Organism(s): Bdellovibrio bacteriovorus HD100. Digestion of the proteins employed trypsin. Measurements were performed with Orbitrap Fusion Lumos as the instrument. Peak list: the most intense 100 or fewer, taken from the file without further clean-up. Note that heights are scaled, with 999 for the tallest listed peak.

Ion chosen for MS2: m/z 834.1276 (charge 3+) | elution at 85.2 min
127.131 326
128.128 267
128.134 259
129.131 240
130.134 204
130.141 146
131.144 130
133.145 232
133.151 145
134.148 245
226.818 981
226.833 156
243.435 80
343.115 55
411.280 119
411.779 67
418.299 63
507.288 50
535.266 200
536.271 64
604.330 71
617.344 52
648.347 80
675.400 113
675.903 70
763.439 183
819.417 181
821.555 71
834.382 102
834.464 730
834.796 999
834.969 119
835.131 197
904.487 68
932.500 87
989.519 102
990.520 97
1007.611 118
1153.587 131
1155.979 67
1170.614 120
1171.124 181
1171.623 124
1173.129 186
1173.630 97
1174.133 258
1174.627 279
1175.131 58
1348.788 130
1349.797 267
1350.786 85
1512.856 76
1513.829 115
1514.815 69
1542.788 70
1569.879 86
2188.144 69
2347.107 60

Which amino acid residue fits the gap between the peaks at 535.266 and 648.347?
Measured gap 113.081 versus residue mass 113.084: a match to leucine or isoleucine (L/I).

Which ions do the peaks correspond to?
127.131 is tag reporter; 128.128 is tag reporter; 128.134 is tag reporter; 129.131 is tag reporter; 130.134 is tag reporter; 130.141 is tag reporter; 131.144 is tag reporter; 133.145 is tag reporter; 133.151 is tag reporter; 134.148 is tag reporter; 411.280 is y4++; 411.779 is y4++ iso1; 535.266 is b2; 536.271 is b2 iso1; 648.347 is b3; 819.417 is b5; 821.555 is y4; 932.500 is b6; 989.519 is b7; 990.520 is b7 iso1; 1007.611 is y6; 1348.788 is y9

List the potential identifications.
[TMTpro]-DDLGNLGYPLMADLTK[TMTpro]R
Confidence in the match: 99%

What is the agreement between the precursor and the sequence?
That is an error of -1.7 ppm, since the calculated m/z is 834.1290.

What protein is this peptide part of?
Thioredoxin peroxidase (Bd3525, Q6MHL7), residues 86 to 102.

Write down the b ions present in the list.
b2, b3, b5, b6 and b7.